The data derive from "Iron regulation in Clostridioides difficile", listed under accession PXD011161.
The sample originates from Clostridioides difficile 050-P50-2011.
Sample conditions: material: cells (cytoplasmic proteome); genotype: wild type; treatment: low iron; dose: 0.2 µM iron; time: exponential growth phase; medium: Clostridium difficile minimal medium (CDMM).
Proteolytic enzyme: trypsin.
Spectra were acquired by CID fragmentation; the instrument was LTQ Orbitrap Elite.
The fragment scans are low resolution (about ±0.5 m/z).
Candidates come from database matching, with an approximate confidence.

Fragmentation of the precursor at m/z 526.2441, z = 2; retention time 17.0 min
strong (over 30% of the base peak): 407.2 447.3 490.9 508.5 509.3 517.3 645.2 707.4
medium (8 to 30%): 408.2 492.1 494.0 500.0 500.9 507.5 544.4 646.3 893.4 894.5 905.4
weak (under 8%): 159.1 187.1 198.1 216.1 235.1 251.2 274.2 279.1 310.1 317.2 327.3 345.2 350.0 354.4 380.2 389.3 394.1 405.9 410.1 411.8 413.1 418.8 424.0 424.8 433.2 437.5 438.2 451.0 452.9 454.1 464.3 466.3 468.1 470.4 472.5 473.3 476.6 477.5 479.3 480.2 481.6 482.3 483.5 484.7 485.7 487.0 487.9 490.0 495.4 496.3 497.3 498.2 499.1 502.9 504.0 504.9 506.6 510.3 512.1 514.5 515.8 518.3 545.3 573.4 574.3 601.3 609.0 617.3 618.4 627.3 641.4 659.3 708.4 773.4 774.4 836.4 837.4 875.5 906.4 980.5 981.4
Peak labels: y3 407.2 | y4 544.4 | y5 707.4 | y6 836.4 | y7 893.4 | y7++ 447.3 | y8 980.5 | y8++ 490.9 | b4 345.2 | b6 645.2 | b8 905.4 | y3-H2O 389.3 | b4-H2O 327.3 | b6-H2O 627.3 | a4 317.2 | a6 617.3 | precursor-H2O++ 517.3 | y3 isotope 408.2 | y4 isotope 545.3 | b6 isotope 646.3 | y5 isotope 708.4 | y6 isotope 837.4 | y7 isotope 894.5 | b8 isotope 906.4 | y8 isotope 981.4
Candidates:
1) ASGEYHPYK: almost certain
Calculated mass: 1050.4771 Da | Matched intensity: 57% | Backbone bonds with an ion: 7 of 8 | Observed mass: 1050.474 Da | Residues whose order the peaks leave open: P7-Y8